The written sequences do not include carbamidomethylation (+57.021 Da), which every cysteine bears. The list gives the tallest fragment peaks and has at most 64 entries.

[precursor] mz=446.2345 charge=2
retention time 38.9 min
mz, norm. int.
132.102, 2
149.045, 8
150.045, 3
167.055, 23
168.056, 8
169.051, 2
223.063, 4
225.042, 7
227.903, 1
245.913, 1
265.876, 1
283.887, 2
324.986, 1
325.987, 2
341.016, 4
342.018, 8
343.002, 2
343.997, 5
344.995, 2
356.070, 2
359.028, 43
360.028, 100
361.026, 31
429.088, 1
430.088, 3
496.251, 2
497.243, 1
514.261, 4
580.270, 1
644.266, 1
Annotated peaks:
| m/z | ion |
|---|---|
| 132.102 | y1 |
| 514.261 | b5 |
| 496.251 | b5-H2O |
| 497.243 | b5-NH3 |
| 644.266 | b6-NH3 |
Peptide matches:
1) QSLANM[Oxidation]VL - tentative, 60%
Observed mass: 890.454 Da

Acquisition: Digested with trypsin. The instrument in this experiment was Q Exactive; ions were fragmented by HCD.